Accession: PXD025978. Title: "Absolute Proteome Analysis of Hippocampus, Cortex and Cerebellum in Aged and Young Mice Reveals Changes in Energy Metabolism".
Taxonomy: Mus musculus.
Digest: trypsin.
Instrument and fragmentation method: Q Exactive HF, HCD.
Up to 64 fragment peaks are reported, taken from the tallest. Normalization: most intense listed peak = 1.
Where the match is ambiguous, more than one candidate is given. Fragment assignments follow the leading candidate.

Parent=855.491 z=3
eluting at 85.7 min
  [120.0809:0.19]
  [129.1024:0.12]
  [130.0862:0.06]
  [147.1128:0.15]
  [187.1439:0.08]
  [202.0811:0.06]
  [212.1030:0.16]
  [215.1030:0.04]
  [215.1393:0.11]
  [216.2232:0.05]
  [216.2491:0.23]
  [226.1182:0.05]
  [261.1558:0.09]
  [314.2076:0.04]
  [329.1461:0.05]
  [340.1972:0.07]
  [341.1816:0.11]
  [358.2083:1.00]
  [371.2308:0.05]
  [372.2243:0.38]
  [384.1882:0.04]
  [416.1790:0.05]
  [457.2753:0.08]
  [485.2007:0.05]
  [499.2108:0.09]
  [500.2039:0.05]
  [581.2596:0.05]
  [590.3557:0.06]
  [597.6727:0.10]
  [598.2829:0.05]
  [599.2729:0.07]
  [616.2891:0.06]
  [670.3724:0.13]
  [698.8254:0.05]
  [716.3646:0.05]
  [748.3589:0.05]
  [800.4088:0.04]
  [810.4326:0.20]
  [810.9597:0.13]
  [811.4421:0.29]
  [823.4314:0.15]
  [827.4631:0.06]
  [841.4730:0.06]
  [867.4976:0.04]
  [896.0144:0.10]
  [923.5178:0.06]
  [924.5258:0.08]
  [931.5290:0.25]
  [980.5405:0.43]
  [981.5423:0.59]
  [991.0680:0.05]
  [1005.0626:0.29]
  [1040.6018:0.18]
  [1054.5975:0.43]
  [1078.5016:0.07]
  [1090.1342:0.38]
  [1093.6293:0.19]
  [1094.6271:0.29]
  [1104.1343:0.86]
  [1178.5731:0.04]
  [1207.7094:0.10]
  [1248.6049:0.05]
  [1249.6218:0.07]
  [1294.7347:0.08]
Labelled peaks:
m/z 120.08: Imm-F
m/z 129.10: y1-H2O
m/z 130.09: y1-NH3
m/z 147.11: y1
m/z 212.10: int PN
m/z 261.16: y2
m/z 340.20: y3-H2O
m/z 341.18: y3-NH3
m/z 358.21: y3
m/z 457.28: y4
m/z 670.37: b12 2+
m/z 810.96: b15 2+
m/z 867.50: b16 2+
m/z 896.01: b17 2+
m/z 931.53: b18 2+
m/z 1005.06: b19 2+
m/z 1054.60: b20 2+
m/z 1104.13: b21 2+
Call: VILARRSPESTEPLALGAFVVPNK - strong
PTMs: none | Monoisotopic mass: 2563.4486 Da | Explained intensity: 44% | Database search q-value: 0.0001 | Source protein: Nuclease EXOG, mitochondrial (Exog, Q8C163) | Location: 231-254 | Observed mass: 2563.451 Da